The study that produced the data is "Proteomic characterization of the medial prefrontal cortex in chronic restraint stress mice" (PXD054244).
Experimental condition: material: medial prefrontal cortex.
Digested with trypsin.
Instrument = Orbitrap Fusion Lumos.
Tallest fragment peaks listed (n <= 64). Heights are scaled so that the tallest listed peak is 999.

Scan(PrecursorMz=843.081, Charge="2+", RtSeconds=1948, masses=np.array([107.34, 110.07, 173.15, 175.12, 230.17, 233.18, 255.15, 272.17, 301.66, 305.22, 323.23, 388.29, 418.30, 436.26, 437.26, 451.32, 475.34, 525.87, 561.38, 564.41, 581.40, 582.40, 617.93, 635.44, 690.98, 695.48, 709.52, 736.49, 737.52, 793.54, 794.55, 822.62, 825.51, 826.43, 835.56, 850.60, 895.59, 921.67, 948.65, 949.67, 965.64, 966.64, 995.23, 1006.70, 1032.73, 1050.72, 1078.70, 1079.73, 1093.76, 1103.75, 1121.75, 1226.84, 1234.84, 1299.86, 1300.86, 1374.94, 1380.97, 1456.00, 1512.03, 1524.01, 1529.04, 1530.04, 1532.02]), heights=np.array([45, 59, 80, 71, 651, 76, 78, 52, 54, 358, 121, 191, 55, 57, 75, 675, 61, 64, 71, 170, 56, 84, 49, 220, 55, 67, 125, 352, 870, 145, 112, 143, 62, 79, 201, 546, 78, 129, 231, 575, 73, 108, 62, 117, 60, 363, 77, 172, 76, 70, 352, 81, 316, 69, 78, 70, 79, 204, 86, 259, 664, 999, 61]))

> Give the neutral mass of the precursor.
(m/z − 1.00728) × 2 = 1684.147 Da.

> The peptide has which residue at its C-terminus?
Lysine, i.e. K.

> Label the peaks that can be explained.
y1 = 451.32, y2 = 564.41, y3 = 635.44, y4 = 736.49, y5 = 835.56, y6 = 948.65, b1 = 737.52, b2 = 850.60, b3 = 949.67, b4 = 1050.72, b4^2 = 525.87, b5 = 1121.75, b5^2 = 561.38, b6 = 1234.84, b6^2 = 617.93, b5-H2O = 1103.75, a1 = 709.52, a2 = 822.62, a3 = 921.67, a5 = 1093.76, intact tag = 305.22

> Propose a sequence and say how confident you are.
* [TMTpro]-K[TMTpro]LVTAIK[TMTpro], probability 98%